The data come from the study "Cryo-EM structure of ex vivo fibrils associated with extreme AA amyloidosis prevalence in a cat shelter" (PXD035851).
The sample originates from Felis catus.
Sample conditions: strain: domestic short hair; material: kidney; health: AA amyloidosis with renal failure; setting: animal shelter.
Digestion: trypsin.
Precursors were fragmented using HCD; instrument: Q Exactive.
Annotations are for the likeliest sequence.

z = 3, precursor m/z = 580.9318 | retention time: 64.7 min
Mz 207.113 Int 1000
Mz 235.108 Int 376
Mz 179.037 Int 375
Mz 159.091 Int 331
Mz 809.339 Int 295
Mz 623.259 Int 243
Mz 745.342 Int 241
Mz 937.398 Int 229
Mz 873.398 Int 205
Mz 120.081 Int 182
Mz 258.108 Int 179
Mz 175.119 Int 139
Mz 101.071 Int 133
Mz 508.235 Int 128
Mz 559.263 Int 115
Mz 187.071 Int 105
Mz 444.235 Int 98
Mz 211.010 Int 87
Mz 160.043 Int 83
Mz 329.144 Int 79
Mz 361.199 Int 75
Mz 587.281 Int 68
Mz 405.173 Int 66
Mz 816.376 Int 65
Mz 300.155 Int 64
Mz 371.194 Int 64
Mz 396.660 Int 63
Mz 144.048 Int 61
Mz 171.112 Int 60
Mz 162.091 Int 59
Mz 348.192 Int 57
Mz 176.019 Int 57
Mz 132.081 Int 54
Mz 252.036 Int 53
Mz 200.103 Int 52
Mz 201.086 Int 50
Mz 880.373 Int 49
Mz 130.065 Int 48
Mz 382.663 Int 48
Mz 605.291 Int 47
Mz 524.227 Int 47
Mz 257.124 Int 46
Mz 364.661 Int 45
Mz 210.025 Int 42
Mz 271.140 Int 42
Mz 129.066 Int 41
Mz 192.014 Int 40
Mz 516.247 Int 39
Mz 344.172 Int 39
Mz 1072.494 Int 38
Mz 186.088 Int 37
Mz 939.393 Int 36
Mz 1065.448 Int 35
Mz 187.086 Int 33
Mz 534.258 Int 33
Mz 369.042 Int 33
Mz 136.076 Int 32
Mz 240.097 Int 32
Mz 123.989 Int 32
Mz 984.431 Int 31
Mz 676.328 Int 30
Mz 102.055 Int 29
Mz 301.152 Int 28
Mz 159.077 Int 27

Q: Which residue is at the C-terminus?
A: R, arginine.

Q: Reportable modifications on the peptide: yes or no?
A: Yes, this peptide has oxidation on M13.

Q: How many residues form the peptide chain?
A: 15 amino acid residues.

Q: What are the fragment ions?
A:
| m/z | ion |
|---|---|
| 175.12 | y(1) |
| 361.20 | y(2) |
| 508.24 | y(3) |
| 623.26 | y(4) |
| 809.34 | y(5) |
| 405.17 | y(5)++ |
| 880.37 | y(6) |
| 937.40 | y(7) |
| 1065.45 | y(8) |
| 235.11 | b(2) |
| 348.19 | b(3) |
| 534.26 | b(5) |
| 605.29 | b(6) |
| 676.33 | b(7) |
| 344.17 | y(2)-NH3 |
| 444.24 | y(3)-CH4SO |
| 559.26 | y(4)-CH4SO |
| 745.34 | y(5)-CH4SO |
| 396.66 | y(5)-NH3++ |
| 816.38 | y(6)-CH4SO |
| 873.40 | y(7)-CH4SO |
| 524.23 | y(8)-H2O++ |
| 1072.49 | y(9)-CH4SO |
| 516.25 | b(5)-H2O |
| 587.28 | b(6)-H2O |
| 207.11 | a(2) |
| 129.07 | GA internal |
| 159.08 | GE-CO internal |
| 171.11 | LG internal |
| 186.09 | QG internal |
| 187.07 | GE internal |
| 200.10 | AQ internal |
| 201.09 | EA internal |
| 240.10 | GEA-H2O internal |
| 257.12 | AQG internal |
| 258.11 | GEA internal |
| 271.14 | AAQ internal |
| 300.16 | LGE internal |
| 329.14 | GEAA internal |
| 371.19 | LGEA internal |
| 101.07 | Q immonium |
| 102.06 | E immonium |
| 120.08 | F immonium |
| 159.09 | W immonium |

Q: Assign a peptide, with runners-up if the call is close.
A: SFLGEAAQGAWDM(ox)WR [very strong, 99%]

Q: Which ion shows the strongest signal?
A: Ion: a(2). m/z: 207.113. Corresponds to the first 2 residues (SF), charge 1+, minus CO.

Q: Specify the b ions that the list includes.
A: b2, b3, b5, b6 and b7.

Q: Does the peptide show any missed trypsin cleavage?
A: None present.

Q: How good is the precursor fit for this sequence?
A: Since the calculated m/z is 580.9315, the error works out to +0.6 ppm.